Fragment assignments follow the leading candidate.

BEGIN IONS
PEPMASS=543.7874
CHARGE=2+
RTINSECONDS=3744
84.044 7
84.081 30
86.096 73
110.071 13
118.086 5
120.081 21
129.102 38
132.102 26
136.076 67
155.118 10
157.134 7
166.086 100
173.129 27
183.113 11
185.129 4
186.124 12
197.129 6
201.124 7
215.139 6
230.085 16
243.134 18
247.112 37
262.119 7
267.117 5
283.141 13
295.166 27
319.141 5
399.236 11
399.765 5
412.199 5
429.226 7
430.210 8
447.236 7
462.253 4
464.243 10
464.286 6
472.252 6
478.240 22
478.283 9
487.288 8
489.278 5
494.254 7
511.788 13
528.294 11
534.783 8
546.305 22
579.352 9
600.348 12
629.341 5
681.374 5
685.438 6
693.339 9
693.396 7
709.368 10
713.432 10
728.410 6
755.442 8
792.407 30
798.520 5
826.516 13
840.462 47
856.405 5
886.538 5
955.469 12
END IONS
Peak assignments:
L/I immonium	86.096
Y immonium	136.076
y(7)	840.462
b(2)	247.112
K-NH3 immonium	84.081
b(7)	792.407
y(2)	295.166
y(1)	132.102
b(8)^2+	478.240
F immonium	120.081
parent-CH4SO^2+	511.788
int GK	186.124
b(8)	955.469
b(2)-CH4SO	183.113
int NGKV	399.236
b(6)	693.339
y(5)	579.352
parent-H2O^2+	534.783
y(6)	693.396
int FN	262.119
int FNGK	447.236
y(8)^2+	494.254
b(7)-CH4SO	728.410
int FNG	319.141
b(6)-CH4SO	629.341
y(8)-CH4SO^2+	462.253
Peptide: VM[+15.9949]FNGKVYL (99%)
Mods: oxidation on M2 | Chemical formula: C51H79N11O13S | Theoretical neutral mass: 1085.5580 Da | Mass error: +2.1 ppm | Explained intensity: 53% | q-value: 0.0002 | Protein match: Ligand-dependent nuclear receptor-interacting factor 1 (LRIF1, Q5T3J3) | Organism: Homo sapiens | Observed mass: 1085.560 Da | Stretches of unproven order: G5-K6

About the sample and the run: This one is from Homo sapiens. The peptides were measured without protease digestion. Peptides were fragmented with HCD and the spectra were recorded on Orbitrap Fusion.